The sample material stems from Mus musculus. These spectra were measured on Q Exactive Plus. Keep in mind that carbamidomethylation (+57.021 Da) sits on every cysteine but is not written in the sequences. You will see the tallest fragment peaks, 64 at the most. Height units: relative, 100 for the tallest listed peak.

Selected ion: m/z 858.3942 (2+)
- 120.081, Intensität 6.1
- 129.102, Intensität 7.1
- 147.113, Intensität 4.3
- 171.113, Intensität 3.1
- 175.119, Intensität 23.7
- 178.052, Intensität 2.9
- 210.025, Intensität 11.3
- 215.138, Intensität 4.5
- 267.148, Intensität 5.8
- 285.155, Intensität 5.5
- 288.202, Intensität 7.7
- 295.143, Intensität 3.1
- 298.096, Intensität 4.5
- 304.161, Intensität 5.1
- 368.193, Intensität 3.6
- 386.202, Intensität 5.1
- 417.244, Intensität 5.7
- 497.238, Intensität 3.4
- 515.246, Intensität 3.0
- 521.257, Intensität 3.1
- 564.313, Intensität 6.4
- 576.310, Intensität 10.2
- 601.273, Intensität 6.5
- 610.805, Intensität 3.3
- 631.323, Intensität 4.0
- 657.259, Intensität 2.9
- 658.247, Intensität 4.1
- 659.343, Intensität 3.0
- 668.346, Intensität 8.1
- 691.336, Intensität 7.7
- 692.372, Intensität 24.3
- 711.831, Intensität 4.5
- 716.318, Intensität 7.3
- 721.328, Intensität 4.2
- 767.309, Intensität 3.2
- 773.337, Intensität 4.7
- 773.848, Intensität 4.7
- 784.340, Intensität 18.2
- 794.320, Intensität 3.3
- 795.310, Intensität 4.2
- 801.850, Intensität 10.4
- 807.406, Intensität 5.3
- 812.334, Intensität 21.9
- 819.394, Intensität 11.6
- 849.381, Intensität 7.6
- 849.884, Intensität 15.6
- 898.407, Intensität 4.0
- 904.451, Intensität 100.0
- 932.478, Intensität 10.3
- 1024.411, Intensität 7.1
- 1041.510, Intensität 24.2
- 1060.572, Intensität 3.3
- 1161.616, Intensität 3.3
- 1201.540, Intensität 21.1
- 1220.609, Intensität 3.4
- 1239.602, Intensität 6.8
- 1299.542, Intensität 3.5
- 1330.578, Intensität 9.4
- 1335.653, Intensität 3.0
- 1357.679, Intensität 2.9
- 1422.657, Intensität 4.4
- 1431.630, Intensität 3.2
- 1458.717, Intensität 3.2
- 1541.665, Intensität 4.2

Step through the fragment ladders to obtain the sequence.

Neutral precursor mass: 1714.774 Da, from m/z 858.3942 at charge 2+.

y series, reading in from the C-terminus, initial value water plus a proton (19.018):
y1 175.119: +156.101 = R
y2 304.161: +129.042 = E
y3 417.244: +113.083 = L/I
y4 564.313: +147.069 = F
y5 692.372: +128.059 = Q
y7 904.451: +212.079 = a mass that would fit D + P
y8 1041.510: +137.059 = H
y9 1201.540: +160.030 = C(+57.02)
y10 1330.578: +129.038 = E
y11 1431.630: +101.052 = T
Mass difference, last y ion to MH+: 284.15 = a mass that would fit Q + R

We read the b series from the N-terminus, starting from a proton (1.007):
b2 171.113: +170.106 = a mass that would fit A + V, or G + L/I
b3 285.155: +114.042 = N
b4 386.202: +101.047 = T
b5 515.246: +129.044 = E
b7 812.334: +297.088 = a mass that would fit C(+57.02) + H
b9 1024.411: +212.077 = a mass that would fit D + P
b11 1299.542: +275.131 = a mass that would fit F + Q, or K + M(+15.99)
b13 1541.665: +242.123 = a mass that would fit E + L/I, or K + N
From the end of the b ladder to the whole peptide (MH+, less water): 156.11 = R

So far the sequence reads [170.106 Da]NTECH[212.077 Da]QFLER, with masses in place of the unread parts. Read L as L or I.

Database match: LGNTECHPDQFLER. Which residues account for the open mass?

LG weighs 170.106, for the gap of 170.106.
PD weighs 212.080, for the gap of 212.077.
Its calculated mass is 1714.773 Da, and the precursor gives 1714.774.

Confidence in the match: almost certain, 99%
Peak annotations: 175.119 [y1 +R] | 304.161 [y2 +E] | 417.244 [y3 +L] | 564.313 [y4 +F] | 692.372 [y5 +Q] | 904.451 [y7 +PD] | 1041.510 [y8 +H] | 521.257 [y8++] | 1201.540 [y9 +C] | 601.273 [y9++] | 1330.578 [y10 +E] | 1431.630 [y11 +T] | 716.318 [y11++] | 773.337 [y12++ +N] | 801.850 [y13++ +G] | 171.113 [b2 +LG] | 285.155 [b3 +N] | 386.202 [b4 +T] | 515.246 [b5 +E] | 812.334 [b7 +CH] | 1024.411 [b9 +PD] | 1299.542 [b11 +QF] | 1541.665 [b13 +LE] | 267.148 [b3-H2O] | 368.193 [b4-H2O] | 497.238 [b5-H2O] | 657.259 [b6-H2O] | 658.247 [b6-NH3] | 794.320 [b7-H2O] | 795.310 [b7-NH3] | 784.340 [a7] | 849.381 [prec-H2O++] | 849.884 [prec-NH3++] | 298.096 [CH internal] | 120.081 [F immonium] | 773.848 [y12++ isotope]